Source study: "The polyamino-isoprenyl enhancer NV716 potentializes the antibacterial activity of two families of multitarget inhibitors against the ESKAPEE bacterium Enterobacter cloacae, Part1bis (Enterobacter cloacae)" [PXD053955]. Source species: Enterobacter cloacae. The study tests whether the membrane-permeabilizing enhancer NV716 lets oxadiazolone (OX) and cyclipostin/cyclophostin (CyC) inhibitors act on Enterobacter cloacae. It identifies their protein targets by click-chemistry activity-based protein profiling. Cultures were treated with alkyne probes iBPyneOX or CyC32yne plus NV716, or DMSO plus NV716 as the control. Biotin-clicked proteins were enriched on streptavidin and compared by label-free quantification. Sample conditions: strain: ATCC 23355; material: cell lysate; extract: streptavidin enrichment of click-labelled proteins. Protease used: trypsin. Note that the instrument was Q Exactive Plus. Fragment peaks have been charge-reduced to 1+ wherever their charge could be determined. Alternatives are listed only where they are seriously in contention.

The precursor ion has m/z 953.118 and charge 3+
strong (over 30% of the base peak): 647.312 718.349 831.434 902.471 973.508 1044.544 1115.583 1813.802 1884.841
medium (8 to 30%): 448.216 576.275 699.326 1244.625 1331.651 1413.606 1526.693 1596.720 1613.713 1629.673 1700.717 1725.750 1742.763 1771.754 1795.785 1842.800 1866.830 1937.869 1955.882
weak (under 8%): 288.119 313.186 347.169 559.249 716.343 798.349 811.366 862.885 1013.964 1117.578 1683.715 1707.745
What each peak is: 718.349 -> y7; 902.471 -> y9; 973.508 -> y10; 831.434 -> y8; 647.312 -> y6; 1044.544 -> y11; 1813.802 -> b16; 1115.583 -> y12; 1884.841 -> b17; 1526.693 -> b13; 1742.763 -> b15; 1795.785 -> b16-H2O; 576.275 -> y5; 1955.882 -> b18; 699.326 -> b12++; 1866.830 -> b17-H2O; 1613.713 -> b14; 448.216 -> y4; 1725.750 -> b15-NH3; 1331.651 -> y14; 1937.869 -> b18-H2O; 1244.625 -> y13; 1013.964 -> b19++; 862.885 -> b15-H2O++; 1117.578 -> b10-CH4SO; 313.186 -> b3; 347.169 -> y3; 288.119 -> SEA internal; 559.249 -> y5-NH3; 716.343 -> b6
Best candidate: LAQM[+15.9949]QQLSHQTDESEAAAAIAAQTGDR [0.99]
Formula: C115H189N37O46S
Share of listed intensity explained: 88%
Bond coverage: 15 of 26
Taxon: Enterobacter cloacae
Stretches of unproven order: L1-Q3, M4-Q6, L7-D12, G25-R27